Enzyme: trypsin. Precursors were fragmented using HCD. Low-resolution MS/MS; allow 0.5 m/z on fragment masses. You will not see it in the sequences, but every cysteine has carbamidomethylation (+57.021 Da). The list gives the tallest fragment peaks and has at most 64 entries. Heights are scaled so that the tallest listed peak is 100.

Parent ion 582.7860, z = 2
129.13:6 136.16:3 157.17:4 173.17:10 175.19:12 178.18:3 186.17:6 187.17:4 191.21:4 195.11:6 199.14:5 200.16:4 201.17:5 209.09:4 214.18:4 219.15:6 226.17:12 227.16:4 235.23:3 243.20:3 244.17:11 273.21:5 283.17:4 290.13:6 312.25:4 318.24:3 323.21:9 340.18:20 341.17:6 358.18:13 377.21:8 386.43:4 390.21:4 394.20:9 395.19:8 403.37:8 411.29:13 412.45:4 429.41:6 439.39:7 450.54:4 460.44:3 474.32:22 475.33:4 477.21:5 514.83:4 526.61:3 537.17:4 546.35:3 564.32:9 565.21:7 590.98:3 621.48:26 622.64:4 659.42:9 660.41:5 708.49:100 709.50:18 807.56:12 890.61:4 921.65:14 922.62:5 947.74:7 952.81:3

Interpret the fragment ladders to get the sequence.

In neutral form, the 2+ precursor at m/z 582.7860 has a mass of 1163.557 Da.

y ions: C-terminus first, starting mass water plus a proton (19.018):
y1 175.19: +156.17 = R
y3 403.37: +228.18 = a gap, perhaps D + L/I, or E + V, or M + P, or N + N
y4 474.32: +70.95 = A
y5 621.48: +147.16 = F
y6 708.49: +87.01 = S
y7 807.56: +99.07 = V
y8 921.65: +114.09 = N
From: last y ion; to: whole peptide (MH+); difference: 242.91 = a gap, perhaps D + K/Q, or E + N, or G + W, or R + S

The b series is read from the N-terminus and starts from a proton (1.007):
b2 244.17: +243.16 = a gap, perhaps D + K/Q, or E + N, or G + W, or R + S
b3 358.18: +114.01 = N

So far the sequence reads {243.16}NVSFA{228.18}R, with masses in place of the unread parts.

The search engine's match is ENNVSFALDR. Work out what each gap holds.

Gap 243.16 -> EN (243.086)
Gap 228.18 -> LD (228.111)
Its calculated mass is 1163.557 Da, and the precursor gives 1163.557.

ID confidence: 0.99
Peaks accounted for: y1-H2O at 157.17; y1 at 175.19; b2-H2O at 226.17; b2 at 244.17; y2-NH3 at 273.21; b3-H2O at 340.18; b3 at 358.18; y3 at 403.37; b4-H2O at 439.39; y4 at 474.32; y4 M+1 at 475.33; y5 at 621.48; y5 M+1 at 622.64; y6 at 708.49; y6 M+1 at 709.50; y7 at 807.56; y8 at 921.65; y8 M+1 at 922.62